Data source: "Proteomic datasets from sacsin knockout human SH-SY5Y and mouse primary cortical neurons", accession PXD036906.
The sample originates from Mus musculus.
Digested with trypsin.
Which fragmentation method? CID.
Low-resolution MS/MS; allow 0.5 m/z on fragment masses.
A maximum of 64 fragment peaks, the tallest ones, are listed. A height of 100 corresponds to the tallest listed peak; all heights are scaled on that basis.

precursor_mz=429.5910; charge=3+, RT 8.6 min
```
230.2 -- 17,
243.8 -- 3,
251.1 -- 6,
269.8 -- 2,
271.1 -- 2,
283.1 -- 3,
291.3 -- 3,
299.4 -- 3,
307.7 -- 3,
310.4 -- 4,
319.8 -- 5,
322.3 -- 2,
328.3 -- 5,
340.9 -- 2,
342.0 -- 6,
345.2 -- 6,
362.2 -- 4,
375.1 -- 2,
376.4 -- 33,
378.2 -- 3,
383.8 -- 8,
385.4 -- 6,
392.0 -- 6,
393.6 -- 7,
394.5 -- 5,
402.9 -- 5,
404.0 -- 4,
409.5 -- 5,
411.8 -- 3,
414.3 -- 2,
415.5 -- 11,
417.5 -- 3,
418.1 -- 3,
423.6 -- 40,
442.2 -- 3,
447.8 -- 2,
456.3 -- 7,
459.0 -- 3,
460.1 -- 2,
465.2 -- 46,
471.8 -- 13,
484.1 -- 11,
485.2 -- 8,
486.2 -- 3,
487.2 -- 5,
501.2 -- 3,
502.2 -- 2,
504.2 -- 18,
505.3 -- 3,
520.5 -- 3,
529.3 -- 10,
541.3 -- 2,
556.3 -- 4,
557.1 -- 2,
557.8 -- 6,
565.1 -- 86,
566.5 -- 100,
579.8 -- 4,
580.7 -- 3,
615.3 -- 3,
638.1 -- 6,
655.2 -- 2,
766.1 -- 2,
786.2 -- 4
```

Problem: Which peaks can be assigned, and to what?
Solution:
376.4 y1 +K[+229.1629]
504.2 y2 +Q
471.8 y6^2+
501.2 b2 +[+229.1629]-DR
484.1 b2-NH3
423.6 precursor-H2O^3+
505.3 y2 isotope

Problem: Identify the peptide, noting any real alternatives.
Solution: [+229.1629]-DRPGQQK[+229.1629]
Confidence: 99%